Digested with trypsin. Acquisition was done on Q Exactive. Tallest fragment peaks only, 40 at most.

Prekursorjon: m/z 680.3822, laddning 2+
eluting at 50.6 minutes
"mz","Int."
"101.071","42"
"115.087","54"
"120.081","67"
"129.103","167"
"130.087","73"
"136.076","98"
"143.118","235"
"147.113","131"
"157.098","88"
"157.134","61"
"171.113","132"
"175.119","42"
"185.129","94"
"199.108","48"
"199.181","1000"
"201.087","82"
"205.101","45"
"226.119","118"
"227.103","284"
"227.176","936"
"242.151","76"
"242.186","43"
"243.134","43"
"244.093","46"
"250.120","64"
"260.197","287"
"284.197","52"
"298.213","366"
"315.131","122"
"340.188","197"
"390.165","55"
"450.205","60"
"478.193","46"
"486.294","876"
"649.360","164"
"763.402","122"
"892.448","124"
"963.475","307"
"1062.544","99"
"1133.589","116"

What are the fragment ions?
147.113: y1 | 260.197: y2 | 486.294: y4 | 649.360: y5 | 763.402: y6 | 892.448: y7 | 963.475: y8 | 1062.544: y9 | 1133.589: y10 | 227.176: b2 | 298.213: b3 | 129.103: y1-H2O | 130.087: y1-NH3 | 242.186: y2-H2O | 199.181: a2 | 143.118: internal AV-CO | 157.134: internal LA-CO | 171.113: internal AV | 185.129: internal LA | 199.108: internal PE-CO | 201.087: internal AE | 227.103: internal PE | 242.151: internal AVA | 243.134: internal EL | 244.093: internal EN | 284.197: internal LAV | 315.131: internal AEN | 340.188: internal PEL | 390.165: internal YPE | 478.193: internal AENY | 136.076: Imm-Y

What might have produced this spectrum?
LLAVAENYPELK (confidence 0.99)

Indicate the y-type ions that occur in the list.
y1, y2, y4, y5, y6, y7, y8, y9 and y10.

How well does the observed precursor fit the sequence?
The calculated m/z equals 680.3796; accordingly, the error equals +3.9 ppm.

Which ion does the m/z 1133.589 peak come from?
That peak, m/z 1133.589, is y10: the last 10 residues (AVAENYPELK), charge 1+.

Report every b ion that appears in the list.
b2 and b3.